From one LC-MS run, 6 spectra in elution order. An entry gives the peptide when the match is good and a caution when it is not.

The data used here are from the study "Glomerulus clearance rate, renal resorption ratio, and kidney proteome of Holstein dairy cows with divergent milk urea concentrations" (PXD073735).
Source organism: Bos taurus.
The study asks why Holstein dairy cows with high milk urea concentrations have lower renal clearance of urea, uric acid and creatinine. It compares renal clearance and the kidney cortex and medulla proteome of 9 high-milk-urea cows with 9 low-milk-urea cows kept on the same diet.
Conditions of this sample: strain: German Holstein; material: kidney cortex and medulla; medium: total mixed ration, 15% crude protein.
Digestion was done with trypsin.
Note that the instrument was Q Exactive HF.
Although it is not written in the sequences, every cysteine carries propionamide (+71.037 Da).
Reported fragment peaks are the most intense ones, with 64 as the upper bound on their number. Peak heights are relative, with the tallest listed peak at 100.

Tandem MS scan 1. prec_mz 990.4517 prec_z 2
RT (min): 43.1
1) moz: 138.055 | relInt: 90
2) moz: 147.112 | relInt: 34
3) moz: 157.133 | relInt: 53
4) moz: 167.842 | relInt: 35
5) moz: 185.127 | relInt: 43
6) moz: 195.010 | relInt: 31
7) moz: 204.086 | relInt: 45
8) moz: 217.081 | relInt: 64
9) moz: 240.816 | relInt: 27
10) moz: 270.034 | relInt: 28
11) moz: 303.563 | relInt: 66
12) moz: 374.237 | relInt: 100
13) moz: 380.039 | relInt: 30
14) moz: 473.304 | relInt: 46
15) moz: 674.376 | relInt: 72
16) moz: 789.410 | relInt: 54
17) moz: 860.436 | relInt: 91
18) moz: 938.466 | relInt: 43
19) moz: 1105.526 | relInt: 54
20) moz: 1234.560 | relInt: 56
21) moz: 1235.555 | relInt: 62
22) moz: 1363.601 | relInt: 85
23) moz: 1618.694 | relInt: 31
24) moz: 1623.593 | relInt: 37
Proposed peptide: ALSESQEENMADNSVNLK isolated at M+1
Certainty: 95%
Modifications: none | Stretches of unproven order: A1-L2, S3-Q6, N9-M10, N13-S14, N16-L17
Ion assignments:
y3 374.237
y8 860.436
y12 1363.601
y6 674.376
int SE 217.081
y11 13C 1235.555
y11 1234.560
y7 789.410
y10 1105.526
a2 157.133
y4 473.304
b2 185.127
y1 147.112

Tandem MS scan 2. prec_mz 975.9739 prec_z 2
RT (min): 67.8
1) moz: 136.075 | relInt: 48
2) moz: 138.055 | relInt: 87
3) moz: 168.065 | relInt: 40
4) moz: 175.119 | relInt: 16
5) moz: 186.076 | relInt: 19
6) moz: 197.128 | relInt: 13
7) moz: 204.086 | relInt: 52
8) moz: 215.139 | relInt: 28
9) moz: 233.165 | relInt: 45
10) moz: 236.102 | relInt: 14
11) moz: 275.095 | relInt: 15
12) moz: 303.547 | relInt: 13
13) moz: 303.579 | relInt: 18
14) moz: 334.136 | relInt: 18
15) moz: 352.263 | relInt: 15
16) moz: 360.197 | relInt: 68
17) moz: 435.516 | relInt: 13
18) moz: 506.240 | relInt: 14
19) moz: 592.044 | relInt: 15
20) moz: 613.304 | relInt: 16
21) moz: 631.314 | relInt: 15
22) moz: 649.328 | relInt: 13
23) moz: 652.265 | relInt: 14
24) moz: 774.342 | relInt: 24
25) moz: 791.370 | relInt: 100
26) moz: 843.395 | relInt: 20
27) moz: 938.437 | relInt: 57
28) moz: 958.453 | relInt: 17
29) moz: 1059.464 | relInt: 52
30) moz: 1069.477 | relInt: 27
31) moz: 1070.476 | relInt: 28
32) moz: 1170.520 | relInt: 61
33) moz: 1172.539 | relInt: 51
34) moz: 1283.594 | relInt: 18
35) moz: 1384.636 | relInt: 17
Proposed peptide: LTYSTTLTMFPSTNNMK isolated at M+1
Certainty: 99%
Modifications: none | Stretches of unproven order: L1-T2, Y3-T5, P11-T13, N14-K17
Ion assignments:
y7 791.370
b3-18 360.197
y10 1170.520
y8 938.437
imm Y 136.075
y9 13C 1070.476
b2 215.139
y9 1069.477
y7-17 774.342
y11 1283.594
y12 1384.636
y4 506.240
b2-18 197.128
b6-18 649.328

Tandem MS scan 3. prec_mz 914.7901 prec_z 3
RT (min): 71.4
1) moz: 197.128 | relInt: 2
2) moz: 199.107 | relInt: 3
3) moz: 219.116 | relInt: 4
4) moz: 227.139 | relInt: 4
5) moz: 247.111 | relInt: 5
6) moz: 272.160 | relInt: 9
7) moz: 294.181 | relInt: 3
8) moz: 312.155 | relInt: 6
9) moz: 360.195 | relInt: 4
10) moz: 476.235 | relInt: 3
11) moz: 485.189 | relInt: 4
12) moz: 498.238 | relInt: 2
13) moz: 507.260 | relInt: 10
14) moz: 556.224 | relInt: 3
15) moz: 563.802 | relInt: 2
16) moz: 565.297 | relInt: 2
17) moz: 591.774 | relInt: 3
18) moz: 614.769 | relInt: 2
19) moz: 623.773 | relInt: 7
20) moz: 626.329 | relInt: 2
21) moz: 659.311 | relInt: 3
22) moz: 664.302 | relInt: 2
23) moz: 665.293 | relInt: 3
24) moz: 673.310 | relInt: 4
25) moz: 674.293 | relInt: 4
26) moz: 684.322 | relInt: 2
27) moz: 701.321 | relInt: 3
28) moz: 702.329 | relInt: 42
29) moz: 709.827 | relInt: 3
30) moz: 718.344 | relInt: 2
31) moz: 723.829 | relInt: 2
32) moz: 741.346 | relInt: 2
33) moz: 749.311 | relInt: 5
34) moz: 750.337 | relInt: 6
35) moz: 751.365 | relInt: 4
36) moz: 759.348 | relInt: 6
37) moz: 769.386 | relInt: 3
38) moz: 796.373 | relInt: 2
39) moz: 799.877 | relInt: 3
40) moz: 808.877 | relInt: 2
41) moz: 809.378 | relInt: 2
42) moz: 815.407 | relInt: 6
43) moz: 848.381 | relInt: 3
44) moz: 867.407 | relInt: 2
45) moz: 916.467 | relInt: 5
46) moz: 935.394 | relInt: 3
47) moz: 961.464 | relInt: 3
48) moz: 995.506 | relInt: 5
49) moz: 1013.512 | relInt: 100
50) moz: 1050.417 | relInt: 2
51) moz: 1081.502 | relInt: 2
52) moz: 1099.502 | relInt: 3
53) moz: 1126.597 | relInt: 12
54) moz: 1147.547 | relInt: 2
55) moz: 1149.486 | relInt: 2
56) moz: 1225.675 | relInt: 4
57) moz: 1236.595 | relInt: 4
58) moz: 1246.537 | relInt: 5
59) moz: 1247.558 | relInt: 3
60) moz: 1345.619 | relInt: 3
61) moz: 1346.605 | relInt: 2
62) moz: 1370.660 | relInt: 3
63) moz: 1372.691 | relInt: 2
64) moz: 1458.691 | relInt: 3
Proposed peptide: VATPVDWKN[+0.9840]GDSVM[+15.9949]VLPTIPEEEAK
Certainty: 70%
Close rivals: something else - 30%
Ion assignments:
y9 1013.512
y6 702.329
y10 1126.597
y9(2+) 507.260
b3 272.160
b14-18(2+) 750.337
int PVD 312.155
b14(2+) 759.348
y7 815.407
y9-18 995.506
int VM[+15.9949] 247.111
y8 916.467
int VM[+15.9949]-28 219.116
int M[+15.9949]VL 360.195
y11 1225.675
int PEEE 485.189
int TP 199.107
b15-18(2+) 799.877
y4 476.235
int PEEEA 556.224
b7 769.386
b13 1370.660
y12 1372.691
int PVDWK 626.329
int PV 197.128
b15(2+) 13C 809.378
b9-17(2+) 498.238
y10(2+) 563.802
y6-18 684.322
b15(2+) 808.877
b6-18 565.297

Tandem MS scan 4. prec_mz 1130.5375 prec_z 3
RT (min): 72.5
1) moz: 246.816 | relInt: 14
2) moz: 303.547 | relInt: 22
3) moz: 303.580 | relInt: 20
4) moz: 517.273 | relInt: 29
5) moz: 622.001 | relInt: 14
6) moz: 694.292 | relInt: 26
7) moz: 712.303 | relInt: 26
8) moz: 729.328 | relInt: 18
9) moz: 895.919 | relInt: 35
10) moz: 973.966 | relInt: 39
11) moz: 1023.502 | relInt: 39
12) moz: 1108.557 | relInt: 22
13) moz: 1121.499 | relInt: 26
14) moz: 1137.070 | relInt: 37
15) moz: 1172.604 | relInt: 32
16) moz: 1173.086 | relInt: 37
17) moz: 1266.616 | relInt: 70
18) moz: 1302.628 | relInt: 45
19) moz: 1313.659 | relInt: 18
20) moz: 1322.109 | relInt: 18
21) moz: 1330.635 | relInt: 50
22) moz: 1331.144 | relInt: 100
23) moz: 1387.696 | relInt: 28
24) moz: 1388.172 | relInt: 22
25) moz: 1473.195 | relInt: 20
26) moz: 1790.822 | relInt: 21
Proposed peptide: GGWGSGNLGAGMAGGLVGVGGIQGEKETMQDLNDR isolated at M+1
Certainty: 85%
Close rivals: something else - 15%
Modifications: none | Stretches of unproven order: G1-L8, G9-A10, G11-M12, G15-L16, G18-V19, G20-K26, E27-D31, L32-R35
Ion assignments:
y27(2+) 13C 1331.144
y25(2+) 1266.616
y27(2+) 1330.635
y18(2+) 973.966
y19(2+) 1023.502
y22(2+) 1137.070
y16(2+) 895.919
y23(2+) 1172.604
y4 517.273
y9 1121.499
b8-17 712.303
y21(2+) 1108.557
y16 1790.822
b8 729.328
y27-17(2+) 1322.109

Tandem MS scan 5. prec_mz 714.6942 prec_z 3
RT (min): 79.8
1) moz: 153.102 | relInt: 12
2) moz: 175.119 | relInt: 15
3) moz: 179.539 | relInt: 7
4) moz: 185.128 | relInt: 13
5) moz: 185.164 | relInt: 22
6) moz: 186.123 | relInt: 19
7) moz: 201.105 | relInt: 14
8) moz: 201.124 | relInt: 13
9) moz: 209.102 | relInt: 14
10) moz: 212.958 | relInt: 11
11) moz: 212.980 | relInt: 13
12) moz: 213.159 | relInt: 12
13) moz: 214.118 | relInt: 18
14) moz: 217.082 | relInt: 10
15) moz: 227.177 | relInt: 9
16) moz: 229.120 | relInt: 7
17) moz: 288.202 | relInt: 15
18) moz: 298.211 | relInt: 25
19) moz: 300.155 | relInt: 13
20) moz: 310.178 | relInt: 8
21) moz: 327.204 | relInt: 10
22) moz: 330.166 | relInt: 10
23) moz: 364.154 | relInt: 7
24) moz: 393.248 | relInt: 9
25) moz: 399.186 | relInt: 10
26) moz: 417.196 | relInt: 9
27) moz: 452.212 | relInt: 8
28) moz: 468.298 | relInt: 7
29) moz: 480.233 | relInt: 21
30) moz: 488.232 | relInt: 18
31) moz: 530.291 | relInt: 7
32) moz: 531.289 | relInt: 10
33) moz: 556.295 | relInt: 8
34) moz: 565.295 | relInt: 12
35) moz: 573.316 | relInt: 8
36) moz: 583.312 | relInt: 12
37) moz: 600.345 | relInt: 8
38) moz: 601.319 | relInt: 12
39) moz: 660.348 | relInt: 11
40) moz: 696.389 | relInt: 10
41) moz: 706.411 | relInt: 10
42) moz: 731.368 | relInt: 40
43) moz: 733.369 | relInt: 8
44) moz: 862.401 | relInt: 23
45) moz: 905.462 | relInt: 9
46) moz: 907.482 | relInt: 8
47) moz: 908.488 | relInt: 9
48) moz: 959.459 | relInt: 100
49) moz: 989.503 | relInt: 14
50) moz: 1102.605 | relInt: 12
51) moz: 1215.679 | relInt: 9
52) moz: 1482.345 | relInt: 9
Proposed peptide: VISLEYEAYLPMAENEIR isolated at M+2
Certainty: 90%
Modifications: none | Stretches of unproven order: V1-I2, S3-A8, Y9-L10, A13-E14, N15-E16
Ion assignments:
y8 959.459
y6 731.368
y7 862.401
a2 185.164
y8(2+) 480.233
y2 288.202
y1 175.119
b2 213.159
y4 531.289
int SLE 330.166
b8 905.462

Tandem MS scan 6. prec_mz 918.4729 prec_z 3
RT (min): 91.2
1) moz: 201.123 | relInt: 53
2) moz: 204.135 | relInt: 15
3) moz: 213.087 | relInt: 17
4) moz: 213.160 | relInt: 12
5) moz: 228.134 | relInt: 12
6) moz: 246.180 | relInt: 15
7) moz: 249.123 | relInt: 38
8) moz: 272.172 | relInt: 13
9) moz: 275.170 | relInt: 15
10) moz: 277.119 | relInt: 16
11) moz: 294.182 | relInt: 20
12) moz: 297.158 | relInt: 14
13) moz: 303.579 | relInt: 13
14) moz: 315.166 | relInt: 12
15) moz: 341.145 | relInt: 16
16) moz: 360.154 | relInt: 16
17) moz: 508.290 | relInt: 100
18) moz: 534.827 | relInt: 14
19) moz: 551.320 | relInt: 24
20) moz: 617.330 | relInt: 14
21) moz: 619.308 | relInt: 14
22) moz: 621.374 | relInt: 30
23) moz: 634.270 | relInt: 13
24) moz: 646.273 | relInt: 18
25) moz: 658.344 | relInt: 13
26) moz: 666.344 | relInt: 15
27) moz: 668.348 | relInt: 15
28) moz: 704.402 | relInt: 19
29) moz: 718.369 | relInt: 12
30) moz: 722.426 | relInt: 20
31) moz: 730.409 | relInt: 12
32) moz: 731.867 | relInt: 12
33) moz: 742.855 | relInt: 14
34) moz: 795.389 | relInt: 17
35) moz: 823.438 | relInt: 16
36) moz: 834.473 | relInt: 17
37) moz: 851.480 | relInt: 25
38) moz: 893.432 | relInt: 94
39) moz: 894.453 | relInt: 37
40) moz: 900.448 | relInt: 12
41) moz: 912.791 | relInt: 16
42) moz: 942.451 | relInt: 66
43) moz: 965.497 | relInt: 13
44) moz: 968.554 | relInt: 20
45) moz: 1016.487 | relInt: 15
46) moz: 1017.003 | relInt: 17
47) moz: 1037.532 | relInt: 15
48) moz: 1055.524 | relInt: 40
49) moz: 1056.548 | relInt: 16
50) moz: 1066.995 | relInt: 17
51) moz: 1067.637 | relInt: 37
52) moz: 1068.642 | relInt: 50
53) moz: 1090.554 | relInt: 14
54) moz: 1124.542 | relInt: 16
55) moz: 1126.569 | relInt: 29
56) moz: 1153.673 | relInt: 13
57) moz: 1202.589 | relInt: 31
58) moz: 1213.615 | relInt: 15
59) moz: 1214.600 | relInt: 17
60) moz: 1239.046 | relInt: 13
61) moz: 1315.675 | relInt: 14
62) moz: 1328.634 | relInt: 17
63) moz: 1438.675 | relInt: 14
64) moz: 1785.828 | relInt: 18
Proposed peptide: RTIHLTFVPDEEIGGHQGMELFVK
Certainty: 90%
Modifications: none | Stretches of unproven order: R1-H4, F7-V8, P9-E12, G14-Q17, G18-E20, L21-F22, V23-K24
Ion assignments:
b4 508.290
y16(2+) 893.432
y11 1202.589
b5 621.374
b7-18 851.480
b8 968.554
b6 722.426
b6-18 704.402
y16 1785.828
y19(2+) 1066.995
y7 823.438
prec-17(3+) 912.791
b20(2+) 1124.542
y2 246.180
y18(2+) 1016.487
y12 1315.675
y12(2+) 658.344
int IGG 228.134